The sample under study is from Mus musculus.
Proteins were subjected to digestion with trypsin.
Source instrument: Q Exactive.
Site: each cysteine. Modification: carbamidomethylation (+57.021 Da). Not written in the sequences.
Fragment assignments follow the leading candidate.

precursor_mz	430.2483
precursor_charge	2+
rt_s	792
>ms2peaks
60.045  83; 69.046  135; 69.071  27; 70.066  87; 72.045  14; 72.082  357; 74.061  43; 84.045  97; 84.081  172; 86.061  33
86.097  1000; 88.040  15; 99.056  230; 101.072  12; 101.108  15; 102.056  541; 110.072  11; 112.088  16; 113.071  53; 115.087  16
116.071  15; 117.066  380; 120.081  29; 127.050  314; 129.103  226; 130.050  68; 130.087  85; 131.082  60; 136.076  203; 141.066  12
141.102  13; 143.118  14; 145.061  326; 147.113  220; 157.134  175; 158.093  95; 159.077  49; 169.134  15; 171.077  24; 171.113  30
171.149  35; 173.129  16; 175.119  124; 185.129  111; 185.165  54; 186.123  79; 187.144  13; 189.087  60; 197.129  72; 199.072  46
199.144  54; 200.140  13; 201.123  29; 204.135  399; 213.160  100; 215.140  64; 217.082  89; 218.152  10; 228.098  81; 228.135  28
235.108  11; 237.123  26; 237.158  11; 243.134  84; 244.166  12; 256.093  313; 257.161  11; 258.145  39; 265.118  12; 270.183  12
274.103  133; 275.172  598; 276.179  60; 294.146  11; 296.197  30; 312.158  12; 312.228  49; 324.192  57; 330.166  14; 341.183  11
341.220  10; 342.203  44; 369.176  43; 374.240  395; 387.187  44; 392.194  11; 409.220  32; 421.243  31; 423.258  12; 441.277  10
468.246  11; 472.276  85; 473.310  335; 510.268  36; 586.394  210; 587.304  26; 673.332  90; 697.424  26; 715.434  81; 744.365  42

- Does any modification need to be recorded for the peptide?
  No reportable modification.

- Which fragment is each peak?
  immonium S at 60.045 | immonium V at 72.082 | immonium E-18 at 84.045 | immonium K-17 at 84.081 | immonium L/I at 86.097 | immonium K at 101.108 | immonium E at 102.056 | a2 at 117.066 | b2-18 at 127.050 | y1-18 at 129.103 | y1-17 at 130.087 | VA-28 internal at 143.118 | b2 at 145.061 | y1 at 147.113 | VA internal at 171.113 | VV-28 internal at 171.149 | LV-28 internal at 185.165 | y2-18 at 186.123 | SE-28 internal at 189.087 | SE-18 internal at 199.072 | VV internal at 199.144 | y2 at 204.135 | LV internal at 213.160 | EL-28 internal at 215.140 | SE internal at 217.082 | VAG internal at 228.135 | y5(2+) at 237.158 | EL internal at 243.134 | b3-18 at 256.093 | y3-18 at 257.161 | y3-17 at 258.145 | VVA internal at 270.183 | b3 at 274.103 | y3 at 275.172 | SEL-18 internal at 312.158 | LVV internal at 312.228 | ELV-18 internal at 324.192 | SEL internal at 330.166 | ELV internal at 342.203 | b4-18 at 369.176 | y4 at 374.240 | b4 at 387.187 | parent-18(2+) at 421.243 | b5-18 at 468.246 | y5 at 473.310 | y6 at 586.394 | y7-18 at 697.424 | y7 at 715.434

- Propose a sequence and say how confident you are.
  * GSELVVAGK, 0.85
* GSEIVVAGK, 0.15
Likely also present: IAYTYAR [z=2] - y1 at 175.119 | b2 at 185.129 | y3 at 409.220 | y4 at 510.268 | y5 at 673.332 | y6 at 744.365